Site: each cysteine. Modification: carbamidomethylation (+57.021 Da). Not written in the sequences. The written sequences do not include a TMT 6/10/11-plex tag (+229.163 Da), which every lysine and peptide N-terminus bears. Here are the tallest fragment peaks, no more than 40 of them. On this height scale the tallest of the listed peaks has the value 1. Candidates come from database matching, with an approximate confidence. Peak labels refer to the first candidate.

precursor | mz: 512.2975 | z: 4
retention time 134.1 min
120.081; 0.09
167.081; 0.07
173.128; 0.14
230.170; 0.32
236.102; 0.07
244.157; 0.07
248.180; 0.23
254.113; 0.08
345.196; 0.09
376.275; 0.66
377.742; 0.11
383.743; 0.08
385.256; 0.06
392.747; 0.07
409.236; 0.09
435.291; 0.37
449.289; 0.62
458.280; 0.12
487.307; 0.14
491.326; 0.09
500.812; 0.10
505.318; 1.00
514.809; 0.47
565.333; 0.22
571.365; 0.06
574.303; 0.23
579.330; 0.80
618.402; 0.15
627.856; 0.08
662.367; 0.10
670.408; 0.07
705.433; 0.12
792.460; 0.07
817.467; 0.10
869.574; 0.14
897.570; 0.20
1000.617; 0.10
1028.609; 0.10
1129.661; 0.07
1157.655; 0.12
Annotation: intact tag 230.170, y2-H2O^2+ 244.157, y1 376.275, b5-H2O^2+ 383.743, b5^2+ 392.747, b6^2+ 449.289, y2-H2O 487.307, y2 505.318, b7^2+ 514.809, b8^2+ 579.330, y3 618.402, b9^2+ 627.856, b10-H2O^2+ 662.367, b4-NH3 670.408, y4 705.433, y5 792.460, a6 869.574, b6 897.570, a7 1000.617, b7 1028.609, a8 1129.661, b8 1157.655
Best match: RITSPLMEPSSIEK 99%
Modified residues: only the fixed ones; Formula: C84[13C]8H158N20[15N]2O27S; Intensity explained: 70%; Protein match: Proteasome subunit alpha type-5 (PSMA5, P28066); Residues: 53-66; Organism: Homo sapiens; Order not fixed by the main ion series: R1-P5

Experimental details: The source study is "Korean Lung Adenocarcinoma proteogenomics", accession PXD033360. The analysed material came from Homo sapiens. Protease: trypsin. The fragmentation method was HCD, and the measurements were made on Q Exactive.